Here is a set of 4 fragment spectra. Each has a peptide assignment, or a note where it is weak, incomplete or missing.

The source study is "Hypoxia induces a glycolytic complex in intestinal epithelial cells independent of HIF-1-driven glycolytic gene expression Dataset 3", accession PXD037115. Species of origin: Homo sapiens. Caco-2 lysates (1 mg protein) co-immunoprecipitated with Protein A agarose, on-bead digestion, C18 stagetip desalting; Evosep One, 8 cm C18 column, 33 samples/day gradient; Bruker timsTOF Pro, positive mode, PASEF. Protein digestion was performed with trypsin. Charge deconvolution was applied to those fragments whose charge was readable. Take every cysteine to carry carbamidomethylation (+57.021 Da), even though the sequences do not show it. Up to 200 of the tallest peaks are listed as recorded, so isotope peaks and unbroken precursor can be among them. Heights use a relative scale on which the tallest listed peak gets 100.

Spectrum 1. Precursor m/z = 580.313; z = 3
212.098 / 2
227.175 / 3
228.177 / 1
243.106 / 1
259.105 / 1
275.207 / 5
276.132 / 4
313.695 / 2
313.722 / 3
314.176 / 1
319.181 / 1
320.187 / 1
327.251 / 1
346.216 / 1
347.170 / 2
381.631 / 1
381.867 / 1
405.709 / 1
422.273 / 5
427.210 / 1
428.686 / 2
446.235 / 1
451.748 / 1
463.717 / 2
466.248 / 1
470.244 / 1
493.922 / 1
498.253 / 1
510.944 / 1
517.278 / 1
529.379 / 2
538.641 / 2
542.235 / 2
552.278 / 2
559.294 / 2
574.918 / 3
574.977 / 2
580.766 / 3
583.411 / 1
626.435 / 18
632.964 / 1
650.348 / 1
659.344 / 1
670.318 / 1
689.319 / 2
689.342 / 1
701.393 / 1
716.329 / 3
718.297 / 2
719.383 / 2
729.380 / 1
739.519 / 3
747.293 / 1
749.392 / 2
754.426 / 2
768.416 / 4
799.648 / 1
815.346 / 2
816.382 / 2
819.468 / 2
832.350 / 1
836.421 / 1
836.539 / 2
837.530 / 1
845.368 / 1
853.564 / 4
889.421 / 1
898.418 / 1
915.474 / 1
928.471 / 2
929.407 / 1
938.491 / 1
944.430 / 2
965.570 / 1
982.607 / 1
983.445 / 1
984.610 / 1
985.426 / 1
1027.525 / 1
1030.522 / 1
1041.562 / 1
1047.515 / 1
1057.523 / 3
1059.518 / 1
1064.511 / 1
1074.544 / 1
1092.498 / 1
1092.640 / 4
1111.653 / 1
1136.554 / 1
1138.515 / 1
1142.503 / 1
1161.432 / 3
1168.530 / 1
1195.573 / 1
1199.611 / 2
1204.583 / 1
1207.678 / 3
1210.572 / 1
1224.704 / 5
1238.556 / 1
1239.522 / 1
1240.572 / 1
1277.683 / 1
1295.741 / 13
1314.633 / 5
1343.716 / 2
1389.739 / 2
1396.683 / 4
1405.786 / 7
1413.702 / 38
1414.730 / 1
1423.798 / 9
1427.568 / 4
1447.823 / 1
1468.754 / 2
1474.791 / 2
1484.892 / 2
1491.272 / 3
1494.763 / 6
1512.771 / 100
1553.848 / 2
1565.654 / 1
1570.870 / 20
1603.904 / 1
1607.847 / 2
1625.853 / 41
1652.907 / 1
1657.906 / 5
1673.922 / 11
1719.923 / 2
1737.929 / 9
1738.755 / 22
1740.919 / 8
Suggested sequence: LLVVDRETDEFFKK 90%
Elemental formula: C80H127N19O24; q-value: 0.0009; Source protein: Na(+)/H(+) exchange regulatory cofactor NHE-RF1 (NHERF1, O14745); Residues the ladder does not order: R6-D9, E10-F11
Labelled peaks: b(2) at 227.175, b(2) 13C at 228.177, y(2) at 275.207, y(3) at 422.273, int(EFFK) at 552.278, b(11) 2+ at 659.344, b(9) at 1041.562, y(9) at 1199.611, y(10) at 1314.633, y(11)-NH3 at 1396.683, y(11) at 1413.702, y(12)-H2O at 1494.763, y(12) at 1512.771, y(13)-H2O at 1607.847, y(13) at 1625.853

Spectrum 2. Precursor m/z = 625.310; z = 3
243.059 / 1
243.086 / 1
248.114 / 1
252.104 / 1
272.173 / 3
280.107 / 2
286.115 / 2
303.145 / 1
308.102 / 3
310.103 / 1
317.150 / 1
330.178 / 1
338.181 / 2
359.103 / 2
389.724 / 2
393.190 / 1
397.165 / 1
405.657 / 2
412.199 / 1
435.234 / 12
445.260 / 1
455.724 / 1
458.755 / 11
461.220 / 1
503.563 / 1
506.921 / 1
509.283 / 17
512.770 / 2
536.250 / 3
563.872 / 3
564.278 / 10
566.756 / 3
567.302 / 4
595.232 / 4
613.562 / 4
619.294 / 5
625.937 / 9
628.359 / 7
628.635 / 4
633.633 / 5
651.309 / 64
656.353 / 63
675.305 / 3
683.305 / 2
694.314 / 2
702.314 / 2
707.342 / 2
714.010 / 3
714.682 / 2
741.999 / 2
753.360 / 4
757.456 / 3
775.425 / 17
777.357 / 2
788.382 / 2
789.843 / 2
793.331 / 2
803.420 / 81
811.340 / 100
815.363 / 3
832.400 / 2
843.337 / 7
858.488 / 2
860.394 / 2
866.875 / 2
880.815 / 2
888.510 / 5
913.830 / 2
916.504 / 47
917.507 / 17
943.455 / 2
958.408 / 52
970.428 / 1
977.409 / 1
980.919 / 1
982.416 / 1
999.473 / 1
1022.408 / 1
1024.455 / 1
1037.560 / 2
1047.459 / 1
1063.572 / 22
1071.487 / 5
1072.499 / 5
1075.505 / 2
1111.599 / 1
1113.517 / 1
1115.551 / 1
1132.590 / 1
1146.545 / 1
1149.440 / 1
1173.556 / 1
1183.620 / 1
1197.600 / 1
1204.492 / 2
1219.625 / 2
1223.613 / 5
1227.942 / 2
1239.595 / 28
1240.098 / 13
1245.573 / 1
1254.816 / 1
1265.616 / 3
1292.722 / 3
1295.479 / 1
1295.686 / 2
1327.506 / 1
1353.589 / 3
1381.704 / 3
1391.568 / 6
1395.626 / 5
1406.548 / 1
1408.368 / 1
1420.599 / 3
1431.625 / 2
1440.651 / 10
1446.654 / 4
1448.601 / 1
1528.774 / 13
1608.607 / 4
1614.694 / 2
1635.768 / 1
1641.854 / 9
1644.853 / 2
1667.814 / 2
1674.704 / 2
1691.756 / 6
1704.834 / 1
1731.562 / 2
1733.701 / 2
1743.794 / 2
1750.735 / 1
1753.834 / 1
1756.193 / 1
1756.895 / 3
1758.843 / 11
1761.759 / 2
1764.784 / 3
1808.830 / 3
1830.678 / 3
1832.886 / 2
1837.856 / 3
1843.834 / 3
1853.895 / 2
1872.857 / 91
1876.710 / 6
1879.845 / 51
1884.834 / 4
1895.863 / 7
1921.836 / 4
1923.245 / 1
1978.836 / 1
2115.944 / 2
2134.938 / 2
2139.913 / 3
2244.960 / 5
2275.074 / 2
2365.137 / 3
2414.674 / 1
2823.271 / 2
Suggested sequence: M[+15.9949]CKPPGDRLRQTENR 30%
Labelled peaks: y(7) 2+ at 458.755, b(9) 2+ at 536.250, p-H2O 3+ at 619.294, y(13)-NH3 2+ at 775.425, y(6) at 803.420, y(7) at 916.504, y(7) 13C at 917.507, b(8) at 958.408, b(9) at 1071.487, b(9) 13C at 1072.499

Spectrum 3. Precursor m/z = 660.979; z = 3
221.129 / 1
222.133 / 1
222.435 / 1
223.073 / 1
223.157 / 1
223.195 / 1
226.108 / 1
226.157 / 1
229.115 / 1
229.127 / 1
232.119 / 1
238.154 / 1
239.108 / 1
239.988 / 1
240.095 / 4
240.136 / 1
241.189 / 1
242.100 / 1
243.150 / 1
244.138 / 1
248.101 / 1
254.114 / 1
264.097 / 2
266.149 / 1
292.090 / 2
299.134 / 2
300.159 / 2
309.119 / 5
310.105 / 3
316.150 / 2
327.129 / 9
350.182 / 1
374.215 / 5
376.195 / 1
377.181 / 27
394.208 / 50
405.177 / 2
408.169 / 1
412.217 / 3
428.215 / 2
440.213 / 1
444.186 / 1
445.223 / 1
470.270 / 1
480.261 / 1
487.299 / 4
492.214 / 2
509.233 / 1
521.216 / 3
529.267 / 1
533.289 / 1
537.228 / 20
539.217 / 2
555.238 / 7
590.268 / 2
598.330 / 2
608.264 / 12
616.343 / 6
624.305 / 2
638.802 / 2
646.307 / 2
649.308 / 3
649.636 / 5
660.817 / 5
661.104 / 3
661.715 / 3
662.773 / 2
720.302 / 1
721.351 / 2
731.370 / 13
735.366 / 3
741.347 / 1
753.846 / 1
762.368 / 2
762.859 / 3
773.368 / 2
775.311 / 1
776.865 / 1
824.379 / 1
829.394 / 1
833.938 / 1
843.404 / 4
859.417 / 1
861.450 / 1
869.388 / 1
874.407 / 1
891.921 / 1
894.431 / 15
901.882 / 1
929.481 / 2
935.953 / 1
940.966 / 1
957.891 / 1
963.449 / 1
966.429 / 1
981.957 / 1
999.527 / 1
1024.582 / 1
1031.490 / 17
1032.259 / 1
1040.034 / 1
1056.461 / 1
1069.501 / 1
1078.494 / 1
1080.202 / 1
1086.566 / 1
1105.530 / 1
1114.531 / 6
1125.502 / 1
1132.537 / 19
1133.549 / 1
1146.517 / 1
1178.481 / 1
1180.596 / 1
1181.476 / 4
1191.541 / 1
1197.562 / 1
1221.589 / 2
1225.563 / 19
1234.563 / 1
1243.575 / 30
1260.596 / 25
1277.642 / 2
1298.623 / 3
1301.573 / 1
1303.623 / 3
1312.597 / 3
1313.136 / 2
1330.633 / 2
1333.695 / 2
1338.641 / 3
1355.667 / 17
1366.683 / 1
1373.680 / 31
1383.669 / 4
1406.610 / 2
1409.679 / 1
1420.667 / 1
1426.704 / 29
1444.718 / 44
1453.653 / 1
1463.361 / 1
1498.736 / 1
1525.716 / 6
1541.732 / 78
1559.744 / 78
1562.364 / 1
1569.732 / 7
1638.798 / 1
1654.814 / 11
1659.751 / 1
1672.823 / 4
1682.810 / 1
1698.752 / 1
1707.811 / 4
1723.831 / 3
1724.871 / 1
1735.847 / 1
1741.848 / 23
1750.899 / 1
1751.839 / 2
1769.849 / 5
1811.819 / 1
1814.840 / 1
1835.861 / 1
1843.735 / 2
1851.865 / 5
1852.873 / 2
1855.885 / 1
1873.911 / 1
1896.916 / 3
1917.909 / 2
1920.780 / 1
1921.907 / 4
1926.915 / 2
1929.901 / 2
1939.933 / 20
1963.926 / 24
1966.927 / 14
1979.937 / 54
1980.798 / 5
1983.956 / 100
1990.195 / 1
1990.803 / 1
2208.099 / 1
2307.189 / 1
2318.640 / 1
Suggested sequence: APAAEPSPAAAPAGREM[+15.9949]ENK 60%
Labelled peaks: b(3) at 240.136, a(5) at 412.217, b(5) at 440.213, y(4) at 537.228, b(7) at 624.305, b(8) at 721.351, y(15)-H2O 2+ at 762.368, y(15)-NH3 2+ at 762.859, y(12)-NH3 at 1243.575, y(12) at 1260.596, b(16)-H2O at 1426.704, b(16) at 1444.718, y(15) at 1541.732, y(17)-H2O at 1723.831

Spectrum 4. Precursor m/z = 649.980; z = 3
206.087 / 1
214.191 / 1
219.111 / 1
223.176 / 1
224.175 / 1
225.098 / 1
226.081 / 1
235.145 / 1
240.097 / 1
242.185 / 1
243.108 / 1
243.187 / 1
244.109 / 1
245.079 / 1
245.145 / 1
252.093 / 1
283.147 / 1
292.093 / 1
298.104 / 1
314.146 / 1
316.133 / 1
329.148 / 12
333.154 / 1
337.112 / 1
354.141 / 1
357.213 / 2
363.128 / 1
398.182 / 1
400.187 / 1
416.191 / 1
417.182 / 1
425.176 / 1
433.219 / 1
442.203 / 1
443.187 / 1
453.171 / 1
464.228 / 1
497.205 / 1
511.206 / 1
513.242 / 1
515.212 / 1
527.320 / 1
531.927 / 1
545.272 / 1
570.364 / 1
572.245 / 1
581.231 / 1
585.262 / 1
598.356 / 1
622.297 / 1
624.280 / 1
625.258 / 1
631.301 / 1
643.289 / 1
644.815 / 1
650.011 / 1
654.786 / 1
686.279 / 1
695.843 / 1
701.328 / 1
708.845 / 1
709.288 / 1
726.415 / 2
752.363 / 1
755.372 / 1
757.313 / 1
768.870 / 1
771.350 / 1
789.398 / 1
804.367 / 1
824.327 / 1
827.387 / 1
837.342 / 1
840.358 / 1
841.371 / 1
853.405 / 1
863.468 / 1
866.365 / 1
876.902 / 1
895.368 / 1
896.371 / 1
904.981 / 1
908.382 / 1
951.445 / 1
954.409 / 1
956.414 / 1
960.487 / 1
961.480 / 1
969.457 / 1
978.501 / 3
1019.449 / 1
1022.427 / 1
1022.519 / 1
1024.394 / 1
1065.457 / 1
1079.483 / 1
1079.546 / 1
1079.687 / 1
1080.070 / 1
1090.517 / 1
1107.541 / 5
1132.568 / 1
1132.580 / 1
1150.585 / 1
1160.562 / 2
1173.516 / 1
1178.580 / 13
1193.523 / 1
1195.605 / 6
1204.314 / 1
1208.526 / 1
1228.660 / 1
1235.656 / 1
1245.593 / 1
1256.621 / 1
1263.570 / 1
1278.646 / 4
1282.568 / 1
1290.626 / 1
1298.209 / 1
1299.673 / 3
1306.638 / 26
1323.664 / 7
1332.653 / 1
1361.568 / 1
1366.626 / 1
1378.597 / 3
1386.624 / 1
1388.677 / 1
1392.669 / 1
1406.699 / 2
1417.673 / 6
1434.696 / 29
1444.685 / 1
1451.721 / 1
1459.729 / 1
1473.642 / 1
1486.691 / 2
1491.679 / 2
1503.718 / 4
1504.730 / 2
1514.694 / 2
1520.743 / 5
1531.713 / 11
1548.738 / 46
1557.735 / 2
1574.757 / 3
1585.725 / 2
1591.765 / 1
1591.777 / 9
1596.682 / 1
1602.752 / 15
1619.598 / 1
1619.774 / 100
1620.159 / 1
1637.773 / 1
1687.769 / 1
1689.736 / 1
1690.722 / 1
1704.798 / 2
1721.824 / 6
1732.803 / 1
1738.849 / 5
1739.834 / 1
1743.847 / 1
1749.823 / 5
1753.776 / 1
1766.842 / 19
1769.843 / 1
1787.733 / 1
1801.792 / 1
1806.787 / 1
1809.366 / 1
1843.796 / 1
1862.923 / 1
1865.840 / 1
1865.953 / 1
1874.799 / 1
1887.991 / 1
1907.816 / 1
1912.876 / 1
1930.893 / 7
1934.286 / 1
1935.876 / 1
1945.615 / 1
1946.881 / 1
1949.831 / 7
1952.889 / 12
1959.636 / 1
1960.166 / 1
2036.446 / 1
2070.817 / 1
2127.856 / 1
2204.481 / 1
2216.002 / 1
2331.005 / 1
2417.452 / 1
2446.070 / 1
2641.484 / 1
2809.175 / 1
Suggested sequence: not identified